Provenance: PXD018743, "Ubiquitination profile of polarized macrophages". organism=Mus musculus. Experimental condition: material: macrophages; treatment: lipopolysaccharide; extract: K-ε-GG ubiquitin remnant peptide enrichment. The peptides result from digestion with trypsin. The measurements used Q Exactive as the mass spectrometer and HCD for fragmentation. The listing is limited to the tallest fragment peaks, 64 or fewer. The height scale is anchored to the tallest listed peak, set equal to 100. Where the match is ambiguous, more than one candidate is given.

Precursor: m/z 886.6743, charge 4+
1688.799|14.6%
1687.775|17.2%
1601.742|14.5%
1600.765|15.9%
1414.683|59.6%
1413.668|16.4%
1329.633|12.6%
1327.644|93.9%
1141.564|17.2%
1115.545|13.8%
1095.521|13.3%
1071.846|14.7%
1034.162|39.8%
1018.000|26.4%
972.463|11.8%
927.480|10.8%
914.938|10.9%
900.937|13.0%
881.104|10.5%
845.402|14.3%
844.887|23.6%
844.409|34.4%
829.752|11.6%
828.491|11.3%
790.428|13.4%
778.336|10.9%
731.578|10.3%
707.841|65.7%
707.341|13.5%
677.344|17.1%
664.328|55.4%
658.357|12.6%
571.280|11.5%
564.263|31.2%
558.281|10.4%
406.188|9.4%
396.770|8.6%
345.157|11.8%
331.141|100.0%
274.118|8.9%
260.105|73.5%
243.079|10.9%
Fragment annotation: 406.188 y4, 564.263 y6, 677.344 y7, 790.428 y8, 927.480 y9, 558.281 y11(2+), 1327.644 y13, 664.328 y13(2+), 1414.683 y14, 707.841 y14(2+), 1600.765 y15, 1687.775 y16, 844.409 y16(2+), 900.937 y17(2+), 1018.000 y19(2+), 1034.162 y29(3+), 1071.846 y30(3+), 1095.521 y31(3+), 260.105 b2, 331.141 b3, 972.463 b18(2+), 274.118 y6-NH3(2+), 345.157 int(C[Carbamidomethyl]AL)
Candidate: VC[Carbamidomethyl]ALGESK[GG]AHDGGIYAISWSPDSTHLLSASGDK (90%)
Mods: carbamidomethylation on C2 and a diglycine remnant of ubiquitin on K8
Matched intensity: 75%
Backbone bonds with an ion: 15 of 32
Protein match: WD repeat-containing protein 1 (Wdr1, O88342)
Protein positions: 224-256
Order taken from the database: V1-C2, G5-I14, Y15-A16, P21-D22, S23-T24, S28-A29, S30-K33